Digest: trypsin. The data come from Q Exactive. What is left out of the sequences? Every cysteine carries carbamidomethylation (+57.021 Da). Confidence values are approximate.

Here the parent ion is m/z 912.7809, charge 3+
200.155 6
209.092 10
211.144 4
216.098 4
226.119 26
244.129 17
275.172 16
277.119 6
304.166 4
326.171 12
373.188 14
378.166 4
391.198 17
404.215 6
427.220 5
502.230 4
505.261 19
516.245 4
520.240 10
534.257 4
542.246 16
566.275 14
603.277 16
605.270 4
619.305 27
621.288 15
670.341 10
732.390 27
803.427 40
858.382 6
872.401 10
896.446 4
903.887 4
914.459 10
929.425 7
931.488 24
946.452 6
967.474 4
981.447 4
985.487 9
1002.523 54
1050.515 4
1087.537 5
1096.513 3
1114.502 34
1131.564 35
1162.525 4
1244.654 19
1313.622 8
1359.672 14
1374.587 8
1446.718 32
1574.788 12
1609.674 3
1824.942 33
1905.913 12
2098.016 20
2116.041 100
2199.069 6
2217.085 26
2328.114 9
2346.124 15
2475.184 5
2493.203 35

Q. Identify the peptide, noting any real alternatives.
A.
* DKFETPIDTDKSDLEAQALNTEGAK: 99%

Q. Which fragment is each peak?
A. internal-PI 211.144, internal-NT 216.098, b2-H2O 226.119, b2 244.129, y3 275.172, internal-FE 277.119, internal-PID 326.171, b3-H2O 373.188, internal-FET 378.166, b3 391.198, y4 404.215, internal-TPID 427.220, b4-H2O 502.230, y5 505.261, b4 520.240, internal-PIDTD 542.246, b5-H2O 603.277, y6 619.305, b5 621.288, internal-PIDTDK 670.341, y7 732.390, y8 803.427, y9-NH3 914.459, b8-NH3 929.425, y9 931.488, b8 946.452, y10-NH3 985.487, y10 1002.523, b19-H2O^2 1050.515, y11 1131.564, b10 1162.525, y12 1244.654, y13 1359.672, y14 1446.718, y18 1905.913, y20-H2O 2098.016, y20 2116.041, y21-H2O 2199.069, y21 2217.085, y22-H2O 2328.114, y22 2346.124, y23-H2O 2475.184, y23 2493.203